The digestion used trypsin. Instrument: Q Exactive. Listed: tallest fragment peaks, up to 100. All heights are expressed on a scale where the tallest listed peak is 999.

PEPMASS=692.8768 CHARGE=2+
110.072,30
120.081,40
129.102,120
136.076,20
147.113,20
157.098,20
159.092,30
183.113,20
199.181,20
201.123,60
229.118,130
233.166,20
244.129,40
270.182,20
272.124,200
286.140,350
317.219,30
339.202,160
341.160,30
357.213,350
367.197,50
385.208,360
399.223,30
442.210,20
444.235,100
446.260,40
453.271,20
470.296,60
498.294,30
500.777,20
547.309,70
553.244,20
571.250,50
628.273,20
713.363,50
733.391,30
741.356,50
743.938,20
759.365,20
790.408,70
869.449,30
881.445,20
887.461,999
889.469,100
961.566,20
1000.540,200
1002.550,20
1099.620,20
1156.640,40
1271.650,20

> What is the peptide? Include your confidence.
LDGVIPGWTEGLK
Estimated confidence: near certain

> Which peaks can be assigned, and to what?
129.102 y1-H2O; 147.113 y1; 157.098 GV internal; 159.092 immonium W; 201.123 a2; 229.118 b2; 270.182 GVI internal; 272.124 DGV internal; 286.140 b3; 317.219 y3; 341.160 PGW internal; 357.213 a4; 367.197 y6 2+; 385.208 b4; 442.210 PGWT internal; 444.235 y8 2+; 446.260 y4; 470.296 a5; 498.294 b5; 500.777 y9 2+; 547.309 y5; 571.250 PGWTE internal; 628.273 PGWTEG internal; 733.391 y6; 790.408 y7; 869.449 y8-H2O; 887.461 y8; 1000.540 y9; 1099.620 y10; 1156.640 y11; 1271.650 y12

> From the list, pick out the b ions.
b2, b3, b4 and b5.

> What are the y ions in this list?
y1, y3, y4, y5, y6, y7, y8, y9, y10, y11 and y12.

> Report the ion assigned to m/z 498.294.
The peak at m/z 498.294 is the ion b5, which here means the first 5 residues (LDGVI), charge 1+.